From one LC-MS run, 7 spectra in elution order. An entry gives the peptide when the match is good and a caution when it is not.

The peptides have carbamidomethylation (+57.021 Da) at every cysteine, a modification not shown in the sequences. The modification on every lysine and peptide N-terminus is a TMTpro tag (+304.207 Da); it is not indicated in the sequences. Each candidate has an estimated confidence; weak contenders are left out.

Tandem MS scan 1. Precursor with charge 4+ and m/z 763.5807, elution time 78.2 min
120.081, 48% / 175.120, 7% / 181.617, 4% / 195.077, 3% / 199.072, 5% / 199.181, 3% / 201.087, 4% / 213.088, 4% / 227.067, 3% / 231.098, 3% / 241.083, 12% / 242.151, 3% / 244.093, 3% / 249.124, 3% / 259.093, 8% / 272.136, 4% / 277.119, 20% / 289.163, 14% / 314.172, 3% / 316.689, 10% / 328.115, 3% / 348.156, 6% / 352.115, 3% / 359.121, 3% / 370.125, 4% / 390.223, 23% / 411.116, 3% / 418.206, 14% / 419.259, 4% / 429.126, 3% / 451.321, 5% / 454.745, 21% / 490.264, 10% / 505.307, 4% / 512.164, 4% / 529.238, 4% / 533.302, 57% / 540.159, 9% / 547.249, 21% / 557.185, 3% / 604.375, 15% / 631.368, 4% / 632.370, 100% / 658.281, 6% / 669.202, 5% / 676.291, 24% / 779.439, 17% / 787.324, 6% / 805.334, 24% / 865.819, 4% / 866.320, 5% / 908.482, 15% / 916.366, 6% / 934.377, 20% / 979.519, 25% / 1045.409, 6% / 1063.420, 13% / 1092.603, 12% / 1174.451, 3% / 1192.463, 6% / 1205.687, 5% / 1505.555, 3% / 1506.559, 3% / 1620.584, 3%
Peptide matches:
  GGNVFEALIQDDS(+79.97)EEEEEEEENR 99%
Modified residues: phosphorylation on S13
Mass error: +3.2 ppm
Share of listed intensity explained: 80%
Protein: ATP-binding cassette sub-family F member 1 (Abcf1, Q6P542)
Residues: 126-148
Interpreted peaks: F immonium 120.081 | y1+ 175.120 | internal EA 201.087 | internal EE-CO 231.098 | internal EE-H2O 241.083 | internal IQ 242.151 | internal QD 244.093 | internal FE-CO 249.124 | internal EE 259.093 | y2-NH3+ 272.136 | internal FE 277.119 | y2+ 289.163 | internal EAL 314.172 | internal FEA 348.156 | internal QDD 359.121 | y3+ 418.206 | b2+ 419.259 | a3+ 505.307 | y4-H2O+ 529.238 | b3+ 533.302 | y4+ 547.249 | a4+ 604.375 | b4+ 632.370 | y5-H2O+ 658.281 | y5+ 676.291 | b5+ 779.439 | y6-H2O+ 787.324 | y6+ 805.334 | b6+ 908.482 | y7-H2O+ 916.366 | y7+ 934.377 | b7+ 979.519 | y8-H2O+ 1045.409 | y8+ 1063.420 | b8+ 1092.603 | y9-H2O+ 1174.451 | y9+ 1192.463 | b9+ 1205.687 | y12-H3PO4+ 1505.555 | y12-H3PO4+ iso1 1506.559 | y13-H3PO4+ 1620.584

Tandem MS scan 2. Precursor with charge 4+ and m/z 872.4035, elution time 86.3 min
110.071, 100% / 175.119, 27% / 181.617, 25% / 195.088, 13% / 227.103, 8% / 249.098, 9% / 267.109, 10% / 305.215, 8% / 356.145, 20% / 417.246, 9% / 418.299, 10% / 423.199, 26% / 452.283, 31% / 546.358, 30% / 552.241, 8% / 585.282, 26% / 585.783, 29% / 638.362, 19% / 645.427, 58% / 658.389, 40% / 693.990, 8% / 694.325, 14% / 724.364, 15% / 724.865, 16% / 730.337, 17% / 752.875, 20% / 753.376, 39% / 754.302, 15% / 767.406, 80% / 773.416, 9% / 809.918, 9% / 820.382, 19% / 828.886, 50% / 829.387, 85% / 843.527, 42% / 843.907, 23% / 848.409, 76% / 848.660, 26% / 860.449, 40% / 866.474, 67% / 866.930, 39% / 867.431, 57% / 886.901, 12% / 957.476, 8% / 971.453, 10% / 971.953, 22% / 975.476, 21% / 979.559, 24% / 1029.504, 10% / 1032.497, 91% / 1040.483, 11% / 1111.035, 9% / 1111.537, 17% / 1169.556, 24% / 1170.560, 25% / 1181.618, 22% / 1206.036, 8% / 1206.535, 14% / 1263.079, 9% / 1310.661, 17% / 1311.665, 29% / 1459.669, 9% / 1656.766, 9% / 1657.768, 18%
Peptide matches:
  FWEVISDEHGIDPTGS(+79.97)YHGDSDLQLER 75%
  FWEVISDEHGIDPT(+79.97)GSYHGDSDLQLER 20%
Interpreted peaks (best match): H immonium 110.071 | y1+ 175.119 | internal HG 195.088 | internal EH-H2O 249.098 | internal EH 267.109 | intact tag 305.215 | y3+ 417.246 | internal HGID 423.199 | b1+ 452.283 | y10++ 585.282 | y10++ iso1 585.783 | b2+ 638.362 | y5+ 658.389 | b9++ 724.364 | b9++ iso1 724.865 | b10++ 752.875 | b3+ 767.406 | y6+ 773.416 | y15-H3PO4++ 828.886 | y15-H3PO4++ iso1 829.387 | y7+ 860.449 | b4+ 866.474 | b12++ 866.930 | b12++ iso1 867.431 | y18-H3PO4++ 971.453 | y18-H3PO4++ iso1 971.953 | y8+ 975.476 | b5+ 979.559 | y9+ 1032.497 | y10+ 1169.556 | y10+ iso1 1170.560 | b7+ 1181.618 | b8+ 1310.661

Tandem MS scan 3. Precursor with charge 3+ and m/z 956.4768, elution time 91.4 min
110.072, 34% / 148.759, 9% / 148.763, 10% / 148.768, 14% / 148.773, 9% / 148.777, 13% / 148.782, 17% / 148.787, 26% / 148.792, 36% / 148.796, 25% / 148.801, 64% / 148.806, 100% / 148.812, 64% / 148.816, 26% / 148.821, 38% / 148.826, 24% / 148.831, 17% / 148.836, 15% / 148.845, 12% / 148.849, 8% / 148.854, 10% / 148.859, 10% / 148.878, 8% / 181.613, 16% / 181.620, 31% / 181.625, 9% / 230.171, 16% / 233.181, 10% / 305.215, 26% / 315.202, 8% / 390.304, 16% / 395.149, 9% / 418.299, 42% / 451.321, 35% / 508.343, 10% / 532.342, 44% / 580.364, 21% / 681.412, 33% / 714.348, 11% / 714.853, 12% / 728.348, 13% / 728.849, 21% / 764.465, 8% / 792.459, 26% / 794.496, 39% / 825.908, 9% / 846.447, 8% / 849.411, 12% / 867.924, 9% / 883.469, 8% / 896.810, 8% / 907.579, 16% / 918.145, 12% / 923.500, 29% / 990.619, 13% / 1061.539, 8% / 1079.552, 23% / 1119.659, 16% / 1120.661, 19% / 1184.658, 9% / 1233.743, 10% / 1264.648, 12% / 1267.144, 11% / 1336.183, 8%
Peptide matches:
  INPYMSS(+79.97)PCHIEM(+15.99)ILTEK 70%
  INPYMS(+79.97)SPCHIEM(+15.99)ILTEK 30%
Interpreted peaks (best match): H immonium 110.072 | intact tag 305.215 | a1+ 390.304 | internal PCH 395.149 | b1+ 418.299 | y1+ 451.321 | b2+ 532.342 | y2+ 580.364 | y3+ 681.412 | a4+ 764.465 | b4+ 792.459 | y4+ 794.496 | y5+ 907.579 | b5+ 923.500 | y6-CH4SO+ 990.619 | b7-H3PO4+ 1079.552 | y7-CH4SO+ 1119.659 | y7-CH4SO+ iso1 1120.661

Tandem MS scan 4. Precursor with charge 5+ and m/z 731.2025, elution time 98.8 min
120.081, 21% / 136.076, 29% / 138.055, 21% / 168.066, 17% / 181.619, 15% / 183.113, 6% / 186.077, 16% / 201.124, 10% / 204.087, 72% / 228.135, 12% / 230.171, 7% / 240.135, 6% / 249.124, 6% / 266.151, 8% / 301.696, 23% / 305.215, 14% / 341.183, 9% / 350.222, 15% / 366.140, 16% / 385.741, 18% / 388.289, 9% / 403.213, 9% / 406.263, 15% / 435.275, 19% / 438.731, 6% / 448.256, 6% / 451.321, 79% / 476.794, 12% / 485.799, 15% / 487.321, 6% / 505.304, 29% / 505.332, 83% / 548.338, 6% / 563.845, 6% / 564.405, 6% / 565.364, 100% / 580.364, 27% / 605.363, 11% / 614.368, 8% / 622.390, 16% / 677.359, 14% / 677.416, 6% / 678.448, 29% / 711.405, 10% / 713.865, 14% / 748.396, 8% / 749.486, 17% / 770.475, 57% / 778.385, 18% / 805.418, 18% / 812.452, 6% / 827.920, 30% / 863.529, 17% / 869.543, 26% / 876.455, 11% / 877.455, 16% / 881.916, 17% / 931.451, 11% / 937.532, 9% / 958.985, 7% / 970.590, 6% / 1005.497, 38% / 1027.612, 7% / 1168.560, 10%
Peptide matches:
  TVPPAVTGVTFLSGGQSEEEASINLNAINK 90%
Modified residues: only the fixed ones
Mass error: +3.0 ppm
Share of listed intensity explained: 41%
Protein: Fructose-bisphosphate aldolase A (Aldoa, P05064)
Residues: 260-289
Interpreted peaks: F immonium 120.081 | internal PPA 266.151 | intact tag 305.215 | b1+ 406.263 | y1+ 451.321 | b2-H2O+ 487.321 | b2+ 505.332 | y2-NH3+ 548.338 | y2+ 565.364 | y3+ 678.448 | y4+ 749.486 | b5+ 770.475 | y5+ 863.529 | b6+ 869.543 | b7+ 970.590 | b8+ 1027.612

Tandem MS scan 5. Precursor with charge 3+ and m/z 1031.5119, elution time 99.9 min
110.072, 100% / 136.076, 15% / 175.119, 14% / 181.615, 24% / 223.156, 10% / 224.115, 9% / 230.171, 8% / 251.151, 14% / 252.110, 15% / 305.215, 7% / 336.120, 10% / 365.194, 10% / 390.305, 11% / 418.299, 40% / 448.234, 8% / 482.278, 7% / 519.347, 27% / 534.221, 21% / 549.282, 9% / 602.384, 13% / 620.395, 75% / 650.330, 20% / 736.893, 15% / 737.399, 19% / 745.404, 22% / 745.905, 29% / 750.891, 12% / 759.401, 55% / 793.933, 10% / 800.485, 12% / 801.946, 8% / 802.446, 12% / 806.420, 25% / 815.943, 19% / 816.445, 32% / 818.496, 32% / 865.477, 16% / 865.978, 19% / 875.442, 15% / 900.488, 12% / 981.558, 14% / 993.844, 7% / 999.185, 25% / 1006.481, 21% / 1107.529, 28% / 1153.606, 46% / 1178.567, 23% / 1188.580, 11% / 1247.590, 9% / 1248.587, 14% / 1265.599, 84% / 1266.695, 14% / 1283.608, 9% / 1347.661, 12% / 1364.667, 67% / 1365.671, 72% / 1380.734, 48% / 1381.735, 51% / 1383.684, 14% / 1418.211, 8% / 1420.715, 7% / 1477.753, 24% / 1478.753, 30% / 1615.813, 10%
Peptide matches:
  LTTPTYGDLNHLVSATMS(+79.97)GVTTCLR 99%
Modified residues: phosphorylation on S18
Mass error: +3.1 ppm
Share of listed intensity explained: 81%
Interpreted peaks: H immonium 110.072 | Y immonium 136.076 | y1+ 175.119 | internal HL-CO 223.156 | internal NH-CO 224.115 | internal HL 251.151 | internal NH 252.110 | intact tag 305.215 | internal YGD 336.120 | internal LNH 365.194 | a1+ 390.305 | b1+ 418.299 | y3+ 448.234 | b2+ 519.347 | internal PTYGD 534.221 | y4+ 549.282 | b3-H2O+ 602.384 | b3+ 620.395 | y5+ 650.330 | b11-NH3++ 750.891 | b11++ 759.401 | b5-H2O+ 800.485 | y7+ 806.420 | b12++ 815.943 | b12++ iso1 816.445 | b5+ 818.496 | b13++ 865.477 | b13++ iso1 865.978 | y8-H3PO4+ 875.442 | b14-NH3++ 900.488 | b6+ 981.558 | y9-H3PO4+ 1006.481 | y10-H3PO4+ 1107.529 | b8+ 1153.606 | y11-H3PO4+ 1178.567 | y12-H3PO4+ 1265.599 | b9+ 1266.695 | y13-H3PO4+ 1364.667 | y13-H3PO4+ iso1 1365.671 | b10+ 1380.734 | b10+ iso1 1381.735 | y14-H3PO4+ 1477.753 | y14-H3PO4+ iso1 1478.753

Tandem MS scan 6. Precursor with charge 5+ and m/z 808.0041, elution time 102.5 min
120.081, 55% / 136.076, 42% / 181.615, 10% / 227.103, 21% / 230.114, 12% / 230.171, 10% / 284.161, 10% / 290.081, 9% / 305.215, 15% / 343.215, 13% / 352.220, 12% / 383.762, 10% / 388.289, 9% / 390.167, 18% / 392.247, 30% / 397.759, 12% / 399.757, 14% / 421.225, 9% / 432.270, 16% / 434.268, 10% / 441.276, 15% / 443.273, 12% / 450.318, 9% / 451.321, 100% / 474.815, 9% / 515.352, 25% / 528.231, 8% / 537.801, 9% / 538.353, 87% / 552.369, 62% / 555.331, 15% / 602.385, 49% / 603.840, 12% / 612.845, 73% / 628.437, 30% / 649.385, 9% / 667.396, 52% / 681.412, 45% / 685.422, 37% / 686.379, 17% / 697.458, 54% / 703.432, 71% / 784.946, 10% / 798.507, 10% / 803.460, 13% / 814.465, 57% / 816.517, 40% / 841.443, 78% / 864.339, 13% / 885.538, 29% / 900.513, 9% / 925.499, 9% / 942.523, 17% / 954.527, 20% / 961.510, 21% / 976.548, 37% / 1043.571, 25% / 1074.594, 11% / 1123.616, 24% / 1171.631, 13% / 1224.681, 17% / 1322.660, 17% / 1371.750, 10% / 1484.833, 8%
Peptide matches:
  SPLTICFPEYPGSNTYEDAAAYIQTQFESK 90%
Modified residues: only the fixed ones
Mass error: +2.4 ppm
Share of listed intensity explained: 51%
Protein: Guanine nucleotide-binding protein G(o) subunit alpha (Gnao1, P18872)
Residues: 282-311
Interpreted peaks: F immonium 120.081 | Y immonium 136.076 | internal PE 227.103 | internal QT 230.114 | intact tag 305.215 | internal PEY 390.167 | b1+ 392.247 | y1+ 451.321 | y2+ 538.353 | b3+ 602.385 | y3-H2O+ 649.385 | y3+ 667.396 | b4-H2O+ 685.422 | b4+ 703.432 | b5-H2O+ 798.507 | y4+ 814.465 | b5+ 816.517 | y5-NH3+ 925.499 | y5+ 942.523 | b6+ 976.548 | y6+ 1043.571 | b7+ 1123.616 | y7+ 1171.631

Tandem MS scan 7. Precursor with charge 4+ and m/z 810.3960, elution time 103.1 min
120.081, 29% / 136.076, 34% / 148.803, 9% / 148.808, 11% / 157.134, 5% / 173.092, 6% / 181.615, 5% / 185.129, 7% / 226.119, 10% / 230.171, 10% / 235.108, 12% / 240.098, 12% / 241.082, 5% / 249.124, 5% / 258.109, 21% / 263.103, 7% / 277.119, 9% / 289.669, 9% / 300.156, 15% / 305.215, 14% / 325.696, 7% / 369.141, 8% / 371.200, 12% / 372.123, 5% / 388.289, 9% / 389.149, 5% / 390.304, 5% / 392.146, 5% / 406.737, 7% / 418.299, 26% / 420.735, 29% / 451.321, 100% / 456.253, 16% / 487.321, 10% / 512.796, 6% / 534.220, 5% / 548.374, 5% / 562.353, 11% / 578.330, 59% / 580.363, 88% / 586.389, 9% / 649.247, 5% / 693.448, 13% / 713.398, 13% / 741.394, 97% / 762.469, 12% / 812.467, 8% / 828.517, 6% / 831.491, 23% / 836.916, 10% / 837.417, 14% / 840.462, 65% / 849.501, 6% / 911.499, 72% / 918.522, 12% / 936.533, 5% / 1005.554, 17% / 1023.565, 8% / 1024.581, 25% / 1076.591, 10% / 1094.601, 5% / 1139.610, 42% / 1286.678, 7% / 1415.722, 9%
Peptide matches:
  LCYVALDFEQEMATAASSSS(+79.97)LEK 90%
  LCYVALDFEQEMATAASSS(+79.97)SLEK 5%
Modified residues: phosphorylation on S20
Mass error: +2.4 ppm
Share of listed intensity explained: 76%
Interpreted peaks (best match): F immonium 120.081 | Y immonium 136.076 | internal AL-CO 157.134 | internal AT 173.092 | internal AL 185.129 | internal DF-CO 235.108 | internal EQ-H2O 240.098 | internal FE-CO 249.124 | internal EQ 258.109 | internal DF 263.103 | internal FE 277.119 | internal ALD 300.156 | intact tag 305.215 | internal QEM 389.149 | a1+ 390.304 | internal DFE 392.146 | b1+ 418.299 | y1+ 451.321 | internal FEQE 534.220 | y2-H2O+ 562.353 | b2+ 578.330 | y2+ 580.363 | y3+ 693.448 | a3+ 713.398 | b3+ 741.394 | y4-H3PO4+ 762.469 | a4+ 812.467 | b4+ 840.462 | y5-H3PO4+ 849.501 | b5+ 911.499 | y6-H3PO4+ 936.533 | y7-H3PO4+ 1023.565 | b6+ 1024.581 | y8-H3PO4+ 1094.601 | b7+ 1139.610 | b8+ 1286.678 | b9+ 1415.722

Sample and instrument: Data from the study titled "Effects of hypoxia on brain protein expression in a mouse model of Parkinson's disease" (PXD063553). The sample was prepared from Mus musculus. Sample conditions: strain: C57BL/6J; material: substantia nigra; extract: phosphopeptide enrichment (Fe-NTA); method: TMTpro multiplex, Orbitrap LC-MS/MS; mixed conditions: alpha-synuclein monomer or preformed fibril injection, normoxia (21% oxygen) or hypoxia (11% oxygen). Proteins were cut into peptides with trypsin. Fragmentation | HCD.